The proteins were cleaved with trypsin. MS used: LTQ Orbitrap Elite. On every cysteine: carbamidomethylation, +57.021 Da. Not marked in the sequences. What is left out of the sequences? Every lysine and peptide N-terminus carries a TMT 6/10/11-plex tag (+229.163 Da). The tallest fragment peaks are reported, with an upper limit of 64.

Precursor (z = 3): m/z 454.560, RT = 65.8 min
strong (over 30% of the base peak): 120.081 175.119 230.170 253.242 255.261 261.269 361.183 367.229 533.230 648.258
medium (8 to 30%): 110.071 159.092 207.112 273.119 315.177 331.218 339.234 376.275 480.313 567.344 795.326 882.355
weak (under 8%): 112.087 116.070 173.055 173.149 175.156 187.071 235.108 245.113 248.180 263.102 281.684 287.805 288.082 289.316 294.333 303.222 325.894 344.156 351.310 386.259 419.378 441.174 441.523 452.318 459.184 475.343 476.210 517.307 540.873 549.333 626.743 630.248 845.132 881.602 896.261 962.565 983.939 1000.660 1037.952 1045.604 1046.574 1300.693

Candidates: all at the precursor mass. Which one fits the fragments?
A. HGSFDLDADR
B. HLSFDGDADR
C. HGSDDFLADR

Answer: B
Matched fragment ions of the b and y series: 4 for A, 10 for B and 3 for C.

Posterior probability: 99%
Labelled peaks: y1+ = 175.12, y3+ = 361.18, y4+ = 476.21, y5+ = 533.23, y6+ = 648.26, y7+ = 795.33, y8+ = 882.36, b1+ = 367.23, b2+ = 480.31, b3+ = 567.34, y2-NH3+ = 273.12, y3-NH3+ = 344.16, y4-NH3+ = 459.18, y6-H2O+ = 630.25, b3-H2O+ = 549.33, a1+ = 339.23, a2+ = 452.32, internal-DG = 173.06, internal-DA = 187.07, internal-SF-CO = 207.11, internal-SF = 235.11, internal-FD = 263.10, internal-DGD = 288.08, imm(H) = 110.07, imm(R-NH3) = 112.09, imm(F) = 120.08, cleaved tag = 230.17